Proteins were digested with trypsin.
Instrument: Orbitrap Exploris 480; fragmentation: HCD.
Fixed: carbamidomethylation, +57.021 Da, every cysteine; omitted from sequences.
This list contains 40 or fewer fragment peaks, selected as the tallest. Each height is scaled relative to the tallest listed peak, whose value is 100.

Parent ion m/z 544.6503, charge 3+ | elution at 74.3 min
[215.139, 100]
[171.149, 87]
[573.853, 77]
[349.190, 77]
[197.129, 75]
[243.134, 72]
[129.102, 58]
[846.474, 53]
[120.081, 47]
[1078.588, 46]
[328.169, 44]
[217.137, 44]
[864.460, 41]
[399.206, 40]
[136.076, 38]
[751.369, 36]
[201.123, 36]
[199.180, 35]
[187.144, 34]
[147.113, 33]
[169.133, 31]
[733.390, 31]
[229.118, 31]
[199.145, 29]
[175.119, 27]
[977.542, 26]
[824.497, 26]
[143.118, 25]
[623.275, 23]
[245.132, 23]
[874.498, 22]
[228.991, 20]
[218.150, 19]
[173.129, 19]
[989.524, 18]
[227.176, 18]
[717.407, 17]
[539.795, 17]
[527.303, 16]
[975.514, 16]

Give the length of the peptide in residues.
Length: 14 residues.

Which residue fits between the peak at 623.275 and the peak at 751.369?
Measured gap 128.094 versus residue mass 128.095: a match to lysine (K).

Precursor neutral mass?
1630.929 Da; that is (m/z − 1.00728) times 3.

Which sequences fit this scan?
VVELITLLKDEFGR (99%)

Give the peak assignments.
120.08: imm. F
171.15: a2+
175.12: y1+
199.15: b2+
539.80: y9++
623.28: y5+
717.41: y12++
751.37: y6+
864.46: y7+
977.54: y8+
1078.59: y9+

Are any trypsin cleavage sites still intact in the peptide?
The sequence shows 1: after K9.

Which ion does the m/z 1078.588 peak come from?
m/z 1078.588 is due to y9+, that is, the last 9 residues (TLLKDEFGR), charge 1+.